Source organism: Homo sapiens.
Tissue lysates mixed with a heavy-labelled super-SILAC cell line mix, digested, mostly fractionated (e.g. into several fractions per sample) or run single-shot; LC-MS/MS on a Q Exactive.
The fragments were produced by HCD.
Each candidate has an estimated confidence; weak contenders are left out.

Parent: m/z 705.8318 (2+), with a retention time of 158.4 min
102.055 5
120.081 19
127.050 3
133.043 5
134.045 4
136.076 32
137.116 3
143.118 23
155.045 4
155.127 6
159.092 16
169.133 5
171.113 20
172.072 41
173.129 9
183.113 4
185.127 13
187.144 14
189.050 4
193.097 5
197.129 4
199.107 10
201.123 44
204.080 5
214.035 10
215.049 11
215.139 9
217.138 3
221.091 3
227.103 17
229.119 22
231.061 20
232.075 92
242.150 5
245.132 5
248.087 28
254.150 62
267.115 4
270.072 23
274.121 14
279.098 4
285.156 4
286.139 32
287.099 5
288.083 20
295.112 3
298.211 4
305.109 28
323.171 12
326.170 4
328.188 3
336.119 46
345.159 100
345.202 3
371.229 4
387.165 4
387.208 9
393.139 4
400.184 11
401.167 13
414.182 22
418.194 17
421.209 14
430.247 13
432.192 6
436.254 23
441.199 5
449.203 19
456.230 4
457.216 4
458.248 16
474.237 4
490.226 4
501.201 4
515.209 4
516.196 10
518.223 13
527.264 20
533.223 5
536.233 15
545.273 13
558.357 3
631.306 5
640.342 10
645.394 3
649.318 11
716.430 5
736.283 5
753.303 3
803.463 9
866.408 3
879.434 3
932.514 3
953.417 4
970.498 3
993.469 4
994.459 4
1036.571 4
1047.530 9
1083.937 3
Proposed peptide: AC(cam)LISLGYDIGND (prob. 0.99)
Mods: carbamidomethylation on C2; Error: -0.4 ppm; Cleavages seen: 10 of 12; From protein: Alpha-actinin-1 (ACTN1, P12814); Position in protein: 773-785; Neutral mass: 1409.649 Da
Peak labels:
y1 134.045
y2 248.087
y3 305.109
y4 418.194
y5 533.223
y7 753.303
y9 953.417
b2 232.075
b3 345.159
b4 458.248
b5 545.273
b9 993.469
y2-NH3 231.061
y3-H2O 287.099
y3-NH3 288.083
y4-H2O 400.184
y4-NH3 401.167
y5-H2O 515.209
y5-NH3 516.196
y7-NH3 736.283
b5-H2O 527.264
b6-H2O 640.342
a2 204.080
a4 430.247
internal IGN 285.156
internal DIG 286.139
internal GYD 336.119
internal ISLG 371.229
internal C(cam)LI 387.208
internal SLGY 421.209
internal LGYD 449.203
internal C(cam)LIS 474.237
imm. C(cam) 133.043
imm. Y 136.076